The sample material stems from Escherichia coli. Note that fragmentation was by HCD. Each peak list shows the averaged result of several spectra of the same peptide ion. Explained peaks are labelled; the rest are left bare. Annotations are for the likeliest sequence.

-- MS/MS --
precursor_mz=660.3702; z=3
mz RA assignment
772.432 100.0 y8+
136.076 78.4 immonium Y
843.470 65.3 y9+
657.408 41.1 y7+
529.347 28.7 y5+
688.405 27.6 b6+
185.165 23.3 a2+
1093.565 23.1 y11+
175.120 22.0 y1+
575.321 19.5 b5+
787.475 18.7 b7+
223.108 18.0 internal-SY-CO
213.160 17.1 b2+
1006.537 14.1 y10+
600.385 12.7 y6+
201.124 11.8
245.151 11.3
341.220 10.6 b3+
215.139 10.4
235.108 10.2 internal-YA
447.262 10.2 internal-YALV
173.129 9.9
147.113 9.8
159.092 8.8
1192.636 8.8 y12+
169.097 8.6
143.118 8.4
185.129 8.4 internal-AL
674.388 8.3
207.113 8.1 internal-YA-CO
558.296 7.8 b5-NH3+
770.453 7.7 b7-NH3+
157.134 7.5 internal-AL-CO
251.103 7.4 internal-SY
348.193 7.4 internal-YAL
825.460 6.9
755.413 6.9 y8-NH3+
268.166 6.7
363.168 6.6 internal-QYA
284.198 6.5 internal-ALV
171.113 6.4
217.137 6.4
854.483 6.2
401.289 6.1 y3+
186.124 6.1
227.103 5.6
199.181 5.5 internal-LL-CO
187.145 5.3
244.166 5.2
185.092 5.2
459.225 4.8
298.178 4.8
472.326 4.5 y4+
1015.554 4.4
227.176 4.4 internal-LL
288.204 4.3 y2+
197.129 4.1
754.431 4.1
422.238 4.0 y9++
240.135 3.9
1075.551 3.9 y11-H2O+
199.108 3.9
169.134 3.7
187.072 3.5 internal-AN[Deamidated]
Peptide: VLQYALVVSYAN[Deamidated]GAGALLR
Est. probability: 99%
Modified residues: deamidation on N12
Formula: C91H147N23O26
Calculated mass: 1978.0888 Da
Bonds covered: 16 of 18
From protein: Endo-type membrane-bound lytic murein transglycosylase A (emtA, P0C960)
Position in protein: 137-155
Taxon: Escherichia coli